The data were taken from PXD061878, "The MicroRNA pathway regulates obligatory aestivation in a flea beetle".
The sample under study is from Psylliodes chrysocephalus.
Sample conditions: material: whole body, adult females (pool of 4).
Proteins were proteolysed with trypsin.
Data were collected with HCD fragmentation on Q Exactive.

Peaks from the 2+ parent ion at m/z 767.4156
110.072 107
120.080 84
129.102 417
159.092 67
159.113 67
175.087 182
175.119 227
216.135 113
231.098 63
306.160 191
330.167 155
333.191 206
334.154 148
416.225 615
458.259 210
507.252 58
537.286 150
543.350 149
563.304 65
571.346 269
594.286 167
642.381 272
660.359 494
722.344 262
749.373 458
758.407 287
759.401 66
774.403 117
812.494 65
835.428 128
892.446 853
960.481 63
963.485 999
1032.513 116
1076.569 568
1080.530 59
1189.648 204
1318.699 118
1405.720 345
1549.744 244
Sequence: KSELLAGLQSSGSTR 99%
Modified residues: none
Chemical formula: C63H112N20O24
Monoisotopic mass: 1532.8158 Da
Error: +0.5 ppm
Matched intensity: 58%
From protein: Chitin-binding type-2 domain-containing protein (PSYICH_LOCUS14834, A0A9P0GFN5)
Protein's organism: Psylliodes chrysocephalus
Neutral mass: 1532.817 Da
Stretches of unproven order: S11-T14
Fragment matches: 963.485 y10, 892.446 y9, 1076.569 y11, 1405.720 y14, 758.407 precursor-H2O(2+), 642.381 b6, 571.346 b5, 722.344 y7, 175.119 y1, 458.259 b4, 1189.648 y12, 594.286 y6, 330.167 internal SEL, 543.350 a5, 835.428 y8, 1318.699 y13, 216.135 b2, 812.494 b8, 507.252 y5